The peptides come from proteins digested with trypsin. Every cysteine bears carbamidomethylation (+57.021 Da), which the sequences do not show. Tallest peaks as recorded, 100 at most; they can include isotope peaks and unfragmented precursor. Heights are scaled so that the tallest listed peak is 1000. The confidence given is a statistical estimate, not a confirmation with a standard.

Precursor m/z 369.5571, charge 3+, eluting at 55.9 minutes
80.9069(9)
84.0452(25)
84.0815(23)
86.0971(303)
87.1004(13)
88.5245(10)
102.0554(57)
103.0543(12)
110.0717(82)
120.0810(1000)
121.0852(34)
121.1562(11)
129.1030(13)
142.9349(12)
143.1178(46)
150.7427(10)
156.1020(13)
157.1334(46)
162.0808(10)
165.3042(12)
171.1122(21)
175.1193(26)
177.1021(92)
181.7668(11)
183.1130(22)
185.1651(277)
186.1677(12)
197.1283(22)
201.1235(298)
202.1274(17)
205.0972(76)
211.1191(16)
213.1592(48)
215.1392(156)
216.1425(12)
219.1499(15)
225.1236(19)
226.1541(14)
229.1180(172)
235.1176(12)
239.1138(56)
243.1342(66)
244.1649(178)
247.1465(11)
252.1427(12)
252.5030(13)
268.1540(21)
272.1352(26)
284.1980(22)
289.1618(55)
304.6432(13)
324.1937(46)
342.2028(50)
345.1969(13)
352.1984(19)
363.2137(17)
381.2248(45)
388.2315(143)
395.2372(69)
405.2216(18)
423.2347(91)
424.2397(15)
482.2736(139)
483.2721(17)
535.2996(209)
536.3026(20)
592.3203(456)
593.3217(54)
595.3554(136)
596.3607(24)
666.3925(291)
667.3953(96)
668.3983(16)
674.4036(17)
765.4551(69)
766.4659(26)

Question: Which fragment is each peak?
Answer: 84.0452 = E-18 immonium, 84.0815 = K-17 immonium, 86.0971 = L/I immonium, 87.1004 = L/I immonium 13C, 102.0554 = E immonium, 110.0717 = H immonium, 129.1030 = y1-18, 201.1235 = a2, 202.1274 = a2 13C, 226.1541 = y2-18, 229.1180 = b2, 244.1649 = y2, 284.1980 = int. LVA, 324.1937 = b3-18, 342.2028 = b3, 352.1984 = int. ITH, 363.2137 = y3-18, 381.2248 = y3, 423.2347 = int. AITH, 424.2397 = int. AITH 13C, 482.2736 = y4, 483.2721 = y4 13C, 595.3554 = y5, 596.3607 = y5 13C, 666.3925 = y6, 667.3953 = y6 13C, 668.3983 = y6 13C2, 765.4551 = y7

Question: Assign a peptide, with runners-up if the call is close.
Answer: VELVAITHPK
Chance of being right: 99%

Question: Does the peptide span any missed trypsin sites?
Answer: No, none.